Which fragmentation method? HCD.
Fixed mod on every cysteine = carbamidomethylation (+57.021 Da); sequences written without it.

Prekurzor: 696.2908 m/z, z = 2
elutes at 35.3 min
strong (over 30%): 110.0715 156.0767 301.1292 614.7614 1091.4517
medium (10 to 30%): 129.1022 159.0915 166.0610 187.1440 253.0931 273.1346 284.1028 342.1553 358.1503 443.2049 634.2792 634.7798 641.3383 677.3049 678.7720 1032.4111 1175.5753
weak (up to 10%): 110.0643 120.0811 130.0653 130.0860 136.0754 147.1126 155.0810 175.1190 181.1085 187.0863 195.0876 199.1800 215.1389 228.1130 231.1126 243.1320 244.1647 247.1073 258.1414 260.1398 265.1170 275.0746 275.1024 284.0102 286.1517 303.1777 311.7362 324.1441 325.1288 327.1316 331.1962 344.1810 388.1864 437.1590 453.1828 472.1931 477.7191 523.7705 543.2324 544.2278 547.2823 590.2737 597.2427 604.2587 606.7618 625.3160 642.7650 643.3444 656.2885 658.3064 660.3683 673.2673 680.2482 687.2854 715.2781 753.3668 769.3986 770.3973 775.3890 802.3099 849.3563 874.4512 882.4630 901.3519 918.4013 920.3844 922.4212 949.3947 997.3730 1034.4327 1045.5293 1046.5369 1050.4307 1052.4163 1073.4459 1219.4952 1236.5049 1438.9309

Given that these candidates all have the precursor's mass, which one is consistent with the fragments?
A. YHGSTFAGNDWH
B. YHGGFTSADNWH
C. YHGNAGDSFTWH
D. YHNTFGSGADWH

Answer C: YHGNAGDSFTWH. b and y ions matched: 9 for A, 9 for B, 18 for C and 7 for D.

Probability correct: 99%
Explained peaks:
b2 301.1292
y1 156.0767
Imm-H 110.0715
y10 1091.4517
y11++ 614.7614
y2 342.1553
a2 273.1346
Imm-W 159.0915
y3 443.2049
y5 677.3049
b3 358.1503
b10-H2O 1032.4111
Imm-Y 136.0754
y10-H2O 1073.4459
y9 1034.4327
b7 715.2781
y7 849.3563
b11 1236.5049
y8 920.3844
b10 1050.4307
b11-NH3 1219.4952
b5 543.2324
y4 590.2737
parent-H2O++ 687.2854
b4 472.1931
int HG 195.0876
y2-H2O 324.1441
b8 802.3099
Imm-F 120.0811